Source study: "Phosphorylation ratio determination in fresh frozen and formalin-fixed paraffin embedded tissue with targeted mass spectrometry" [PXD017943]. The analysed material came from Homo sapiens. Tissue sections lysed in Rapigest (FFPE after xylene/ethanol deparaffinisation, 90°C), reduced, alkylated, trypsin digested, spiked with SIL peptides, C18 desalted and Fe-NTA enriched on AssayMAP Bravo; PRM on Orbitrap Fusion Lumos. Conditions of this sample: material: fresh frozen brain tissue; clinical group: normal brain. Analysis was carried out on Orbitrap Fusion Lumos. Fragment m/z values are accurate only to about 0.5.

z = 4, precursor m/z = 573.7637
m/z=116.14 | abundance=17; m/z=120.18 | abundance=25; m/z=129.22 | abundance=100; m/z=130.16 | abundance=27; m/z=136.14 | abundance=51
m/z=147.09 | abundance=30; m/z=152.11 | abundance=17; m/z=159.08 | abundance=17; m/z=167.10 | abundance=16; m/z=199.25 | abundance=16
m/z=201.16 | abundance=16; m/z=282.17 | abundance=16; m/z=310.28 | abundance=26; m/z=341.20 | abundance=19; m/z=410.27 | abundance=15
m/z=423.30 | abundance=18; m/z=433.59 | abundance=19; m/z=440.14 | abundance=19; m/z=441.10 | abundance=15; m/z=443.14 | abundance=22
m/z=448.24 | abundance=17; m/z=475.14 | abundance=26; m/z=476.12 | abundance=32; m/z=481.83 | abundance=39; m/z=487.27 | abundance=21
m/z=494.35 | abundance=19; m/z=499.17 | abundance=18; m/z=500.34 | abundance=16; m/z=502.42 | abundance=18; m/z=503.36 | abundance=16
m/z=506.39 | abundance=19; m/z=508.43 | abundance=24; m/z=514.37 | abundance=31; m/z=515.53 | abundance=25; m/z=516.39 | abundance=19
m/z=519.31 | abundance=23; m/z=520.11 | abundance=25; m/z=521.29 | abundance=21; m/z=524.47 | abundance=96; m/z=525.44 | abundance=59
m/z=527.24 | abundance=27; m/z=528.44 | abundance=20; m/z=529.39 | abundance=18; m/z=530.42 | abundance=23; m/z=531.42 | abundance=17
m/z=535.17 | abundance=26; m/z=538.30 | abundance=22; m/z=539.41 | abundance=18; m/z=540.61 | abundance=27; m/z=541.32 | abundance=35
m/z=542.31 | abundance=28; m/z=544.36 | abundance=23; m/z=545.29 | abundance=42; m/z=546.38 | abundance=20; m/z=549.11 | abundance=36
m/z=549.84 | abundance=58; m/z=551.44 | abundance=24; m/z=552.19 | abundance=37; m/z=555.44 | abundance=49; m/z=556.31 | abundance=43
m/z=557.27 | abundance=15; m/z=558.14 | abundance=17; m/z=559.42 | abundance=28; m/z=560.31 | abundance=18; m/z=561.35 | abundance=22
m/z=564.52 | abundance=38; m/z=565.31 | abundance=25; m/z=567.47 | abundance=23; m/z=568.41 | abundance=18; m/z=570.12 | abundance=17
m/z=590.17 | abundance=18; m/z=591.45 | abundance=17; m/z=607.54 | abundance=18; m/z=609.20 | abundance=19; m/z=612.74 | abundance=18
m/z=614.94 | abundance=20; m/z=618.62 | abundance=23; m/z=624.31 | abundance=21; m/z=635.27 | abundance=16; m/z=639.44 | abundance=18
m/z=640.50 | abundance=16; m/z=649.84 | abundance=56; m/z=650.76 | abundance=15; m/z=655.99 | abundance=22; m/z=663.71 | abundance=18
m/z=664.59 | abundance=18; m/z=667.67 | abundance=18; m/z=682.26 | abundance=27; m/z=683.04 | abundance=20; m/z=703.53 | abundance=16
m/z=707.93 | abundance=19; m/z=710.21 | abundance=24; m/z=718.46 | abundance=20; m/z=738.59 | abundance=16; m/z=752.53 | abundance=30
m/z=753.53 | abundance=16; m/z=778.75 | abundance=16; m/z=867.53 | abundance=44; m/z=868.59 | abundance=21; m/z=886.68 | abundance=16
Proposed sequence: T[+79.9663]KENSPHWEHVDLTDIYK
Estimated probability: 0.75
Other contenders: TKENS[+79.9663]PHWEHVDLTDIYK - 0.25
Source protein: Glutamate receptor ionotropic, NMDA 2B (GRIN2B, Q13224); Residues: 1139-1156; Observed mass: 2291.026 Da
Peak labels (first sequence): 129.22: y1-H2O | 136.14: Y immonium | 147.09: y1 | 159.08: W immonium | 282.17: a2 | 310.28: y2 or b2 | 341.20: b3-H3PO4 | 423.30: y3 | 476.12: b11+++ | 481.83: b8-H3PO4++ or b12-H3PO4+++ | 514.37: b12+++ | 538.30: y4 | 549.11: p-H3PO4++++ | 552.19: b13+++ or y9++ | 614.94: b10-H3PO4++ | 639.44: y5 | 752.53: y6 | 753.53: y6 M+1 | 778.75: y12++ or b13-H3PO4++ | 867.53: y7 | 868.59: y7 M+1 | 886.68: b15-H3PO4++